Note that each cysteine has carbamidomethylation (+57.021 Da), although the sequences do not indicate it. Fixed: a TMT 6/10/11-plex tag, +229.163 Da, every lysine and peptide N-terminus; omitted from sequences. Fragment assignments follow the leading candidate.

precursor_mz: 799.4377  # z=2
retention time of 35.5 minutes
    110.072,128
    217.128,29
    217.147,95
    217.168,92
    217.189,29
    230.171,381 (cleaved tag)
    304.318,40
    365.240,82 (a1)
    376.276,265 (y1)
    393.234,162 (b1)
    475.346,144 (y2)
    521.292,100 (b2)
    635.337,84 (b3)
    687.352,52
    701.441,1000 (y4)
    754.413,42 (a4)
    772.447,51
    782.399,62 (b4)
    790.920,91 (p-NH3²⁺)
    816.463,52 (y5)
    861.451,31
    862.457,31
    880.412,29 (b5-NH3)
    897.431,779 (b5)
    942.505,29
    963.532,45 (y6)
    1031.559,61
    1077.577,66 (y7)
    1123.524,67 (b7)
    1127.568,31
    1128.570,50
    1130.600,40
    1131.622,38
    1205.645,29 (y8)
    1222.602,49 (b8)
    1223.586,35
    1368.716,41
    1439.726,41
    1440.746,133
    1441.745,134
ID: YQNFDPEVK, probability 0.99
Monoisotopic mass: 1596.8554 Da
Error: +3.4 ppm
Matched intensity: 74%
Cleavages seen: 7 of 8
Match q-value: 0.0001
Protein match: Prothrombin (F2, P18292)
Residues: 250-258
Observed mass: 1596.861 Da
Order not shown by the fragments: P6-E7

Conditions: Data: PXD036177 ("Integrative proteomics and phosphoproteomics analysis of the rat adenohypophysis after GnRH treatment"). In terms of species, the sample is from Rattus norvegicus. Sample conditions: material: adenohypophysis; multiplexed conditions: negative control and GnRH (gonadorelin) treated. Proteins were cut into peptides with trypsin. The spectra come from Q Exactive HF, and fragmentation was by HCD.